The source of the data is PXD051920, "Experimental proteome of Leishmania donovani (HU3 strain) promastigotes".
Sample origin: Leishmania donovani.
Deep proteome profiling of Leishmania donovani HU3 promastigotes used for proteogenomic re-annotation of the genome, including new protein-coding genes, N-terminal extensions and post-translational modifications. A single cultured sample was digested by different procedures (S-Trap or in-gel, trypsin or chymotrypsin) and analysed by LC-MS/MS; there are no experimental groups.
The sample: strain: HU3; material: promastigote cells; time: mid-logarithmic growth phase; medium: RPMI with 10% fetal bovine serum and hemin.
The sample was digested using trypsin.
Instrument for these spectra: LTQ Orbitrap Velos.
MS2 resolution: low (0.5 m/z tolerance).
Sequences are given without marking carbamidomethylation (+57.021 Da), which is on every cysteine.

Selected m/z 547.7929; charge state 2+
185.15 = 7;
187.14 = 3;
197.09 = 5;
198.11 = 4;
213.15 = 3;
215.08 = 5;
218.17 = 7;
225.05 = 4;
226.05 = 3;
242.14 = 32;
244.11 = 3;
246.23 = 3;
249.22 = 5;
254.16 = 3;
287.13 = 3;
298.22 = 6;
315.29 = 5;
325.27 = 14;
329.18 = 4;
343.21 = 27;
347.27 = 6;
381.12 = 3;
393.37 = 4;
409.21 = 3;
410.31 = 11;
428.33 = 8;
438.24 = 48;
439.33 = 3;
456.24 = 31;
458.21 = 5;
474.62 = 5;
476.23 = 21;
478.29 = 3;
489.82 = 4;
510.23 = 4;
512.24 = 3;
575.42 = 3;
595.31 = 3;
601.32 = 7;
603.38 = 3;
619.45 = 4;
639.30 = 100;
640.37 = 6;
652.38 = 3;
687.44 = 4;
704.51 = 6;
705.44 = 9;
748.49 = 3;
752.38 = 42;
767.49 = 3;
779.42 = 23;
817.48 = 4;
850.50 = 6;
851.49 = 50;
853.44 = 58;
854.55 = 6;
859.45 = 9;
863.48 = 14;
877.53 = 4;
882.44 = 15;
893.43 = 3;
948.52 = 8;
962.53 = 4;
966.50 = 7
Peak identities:
218.17 → y2 +AK
347.27 → y3 +E
476.23 → y4 +E
639.30 → y5 +Y
752.38 → y6 +I
853.44 → y7 +T
966.50 → y8 +L
242.14 → b3 +GAL
343.21 → b4 +T
456.24 → b5 +I
619.45 → b6 +Y
748.49 → b7 +E
877.53 → b8 +E
948.52 → b9 +A
329.18 → y3-H2O
458.21 → y4-H2O
325.27 → b4-H2O
438.24 → b5-H2O
601.32 → b6-H2O
859.45 → b8-H2O
315.29 → a4
428.33 → a5
439.33 → b5-H2O 13C
640.37 → y5 13C
854.55 → y7 13C
Candidate: GALTIYEEAK (prob. 0.99)
Formula: C49H79N11O17
Mass error: +5.2 ppm
Explained intensity: 65%
Bond coverage: 8 of 9
Protein: ATP-dependent 6-phosphofructokinase (pfk, Q9BIC6)
Location: 202-211
Species: Leishmania donovani
Observed mass: 1093.571 Da